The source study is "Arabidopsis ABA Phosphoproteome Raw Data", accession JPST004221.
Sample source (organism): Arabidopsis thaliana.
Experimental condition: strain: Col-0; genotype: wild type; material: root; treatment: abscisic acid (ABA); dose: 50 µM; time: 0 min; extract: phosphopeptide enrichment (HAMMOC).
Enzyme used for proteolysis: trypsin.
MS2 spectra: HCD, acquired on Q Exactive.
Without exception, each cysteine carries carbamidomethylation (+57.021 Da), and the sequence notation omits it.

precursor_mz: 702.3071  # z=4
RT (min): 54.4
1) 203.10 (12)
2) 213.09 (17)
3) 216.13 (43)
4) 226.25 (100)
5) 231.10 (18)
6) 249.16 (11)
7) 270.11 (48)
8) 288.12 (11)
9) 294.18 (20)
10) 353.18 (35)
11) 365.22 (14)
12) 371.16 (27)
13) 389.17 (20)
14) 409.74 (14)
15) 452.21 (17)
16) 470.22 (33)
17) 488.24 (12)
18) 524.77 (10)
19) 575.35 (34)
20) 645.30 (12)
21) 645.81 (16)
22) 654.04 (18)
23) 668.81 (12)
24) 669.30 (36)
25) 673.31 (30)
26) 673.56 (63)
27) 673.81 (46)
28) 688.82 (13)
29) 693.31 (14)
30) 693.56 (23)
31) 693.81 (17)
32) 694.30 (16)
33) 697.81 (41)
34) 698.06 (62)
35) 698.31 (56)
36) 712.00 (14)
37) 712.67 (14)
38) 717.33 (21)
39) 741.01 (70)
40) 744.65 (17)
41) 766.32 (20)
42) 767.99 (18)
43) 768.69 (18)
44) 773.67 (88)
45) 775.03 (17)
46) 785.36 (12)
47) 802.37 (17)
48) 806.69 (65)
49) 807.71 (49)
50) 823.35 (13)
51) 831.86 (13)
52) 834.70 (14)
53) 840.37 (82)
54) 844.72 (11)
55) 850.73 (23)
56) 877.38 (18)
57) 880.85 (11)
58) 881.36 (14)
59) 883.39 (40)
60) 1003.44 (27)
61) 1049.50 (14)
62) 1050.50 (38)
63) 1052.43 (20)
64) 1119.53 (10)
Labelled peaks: {"y(2)": 294.18, "y(3)": 365.22, "y(5)": 575.35, "y(7)(2+)": 409.74, "y(9)(2+)": 524.77, "y(12)(2+)": 694.30, "y(14)(2+)": 766.32, "y(15)(2+)": 823.35, "y(16)(2+)": 880.85, "y(19)(2+)": 1052.43, "y(20)(3+)": 744.65, "y(21)(3+)": 773.67, "y(22)(3+)": 806.69, "y(23)(3+)": 840.37, "y(24)(3+)": 883.39, "b(3)": 288.12, "b(4)": 389.17, "b(5)": 488.24, "y(12)-H3PO4(2+)": 645.30, "y(13)-H3PO4(2+)": 688.82, "y(14)-H3PO4(2+)": 717.33, "y(16)-H3PO4(2+)": 831.86, "y(19)-H3PO4(2+)": 1003.44, "b(3)-H2O": 270.11, "b(4)-H2O": 371.16, "b(5)-H2O": 470.22, "parent-H2O(4+)": 697.81, "parent-NH3(4+)": 698.06, "internal TE-CO": 203.10, "internal TE-H2O": 213.09, "internal SK": 216.13, "internal TE": 231.10, "y(12)-H3PO4(2+) isotope": 645.81, "parent-NH3(4+) isotope": 698.31, "y(16)(2+) isotope": 881.36}
Candidates, best first:
* GTETVSKPVM[+15.9949]DNGSGDS[+79.9663]DDDKPLAFK | high, 95%
Modified residues: oxidation on M10 and phosphorylation on S17
Calculated monoisotopic mass: 2805.2052 Da
Error: -2.1 ppm
Bond coverage: 15 of 25
Residues whose order the peaks leave open: G1-T2, P8-M10, G13-S14, G15-S17, D20-K21, P22-L23, F25-K26